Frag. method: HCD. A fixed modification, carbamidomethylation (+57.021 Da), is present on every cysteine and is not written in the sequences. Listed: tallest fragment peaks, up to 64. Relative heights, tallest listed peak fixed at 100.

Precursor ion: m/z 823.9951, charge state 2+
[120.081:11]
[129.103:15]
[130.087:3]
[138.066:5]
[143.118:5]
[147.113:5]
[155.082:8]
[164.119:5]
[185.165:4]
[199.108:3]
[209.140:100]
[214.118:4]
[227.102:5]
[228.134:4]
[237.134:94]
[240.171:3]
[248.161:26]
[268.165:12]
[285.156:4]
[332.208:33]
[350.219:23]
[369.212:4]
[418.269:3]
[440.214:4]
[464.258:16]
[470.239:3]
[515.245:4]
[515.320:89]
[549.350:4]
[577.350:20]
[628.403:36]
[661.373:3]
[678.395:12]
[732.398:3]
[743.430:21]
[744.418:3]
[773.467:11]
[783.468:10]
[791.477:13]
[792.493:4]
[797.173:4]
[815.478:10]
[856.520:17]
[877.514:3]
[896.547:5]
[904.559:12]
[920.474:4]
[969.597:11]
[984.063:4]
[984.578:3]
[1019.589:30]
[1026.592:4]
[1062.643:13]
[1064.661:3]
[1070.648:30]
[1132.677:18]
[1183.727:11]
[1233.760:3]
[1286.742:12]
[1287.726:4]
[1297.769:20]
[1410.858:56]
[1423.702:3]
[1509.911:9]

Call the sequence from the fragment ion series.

Given a precursor m/z of 823.9951 and a charge of 2+, the neutral mass equals 1645.976 Da.

y ions, from the C-terminus, starting at water plus a proton (19.018):
y1 147.113: +128.095 = K
y2 248.161: +101.048 = T
y4 418.269: +170.108 = a gap (could be A + V, or G + L/I, in either order)
y5 515.320: +97.051 = P
y6 628.403: +113.083 = L/I
y7 743.430: +115.027 = D
y8 856.520: +113.090 = L/I
y9 969.597: +113.077 = L/I
y10 1070.648: +101.051 = T
y11 1183.727: +113.079 = L/I
y12 1297.769: +114.042 = N
y13 1410.858: +113.089 = L/I
y14 1509.911: +99.053 = V
Delta mass, final y ion to intact peptide (MH+): 137.07 = H

b ions: N-terminus first, starting mass one proton (1.007):
b2 237.134: +236.127 = a gap (could be H + V, in either order)
b3 350.219: +113.085 = L/I
b4 464.258: +114.039 = N
b5 577.350: +113.092 = L/I
b6 678.395: +101.045 = T
b7 791.477: +113.082 = L/I
b8 904.559: +113.082 = L/I
b9 1019.589: +115.030 = D
b10 1132.677: +113.088 = L/I
b12 1286.742: +154.065 = a gap (could be G + P, in either order)
End of the b ladder to MH+ - H2O: 342.23 = a gap of unknown composition

The complement of y 418.269 lies 57.02 from b 1286.742: G
The complement of y 248.161 lies 113.09 from b 1286.742: L/I

The matched peptide reads HVLNLTLIDLPGITK and has a calculated mass of 1645.977 Da. The steps do not tell L from I, so the letters chosen there are not shown by the ladders.

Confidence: 0.99
Interpreted peaks: 147.113 = y1 | 248.161 = y2 | 418.269 = y4 | 515.320 = y5 | 628.403 = y6 | 743.430 = y7 | 856.520 = y8 | 969.597 = y9 | 1070.648 = y10 | 1183.727 = y11 | 1297.769 = y12 | 1410.858 = y13 | 1509.911 = y14 | 237.134 = b2 | 350.219 = b3 | 464.258 = b4 | 577.350 = b5 | 678.395 = b6 | 791.477 = b7 | 904.559 = b8 | 1019.589 = b9 | 1132.677 = b10 | 1286.742 = b12 | 129.103 = y1-18 | 130.087 = y1-17 | 332.208 = b3-18 | 661.373 = b6-17 | 773.467 = b7-18 | 209.140 = a2 | 549.350 = a5 | 815.478 = prec-17(2+) | 155.082 = int(PG) | 228.134 = int(LN) | 268.165 = int(LPG) | 369.212 = int(PGIT)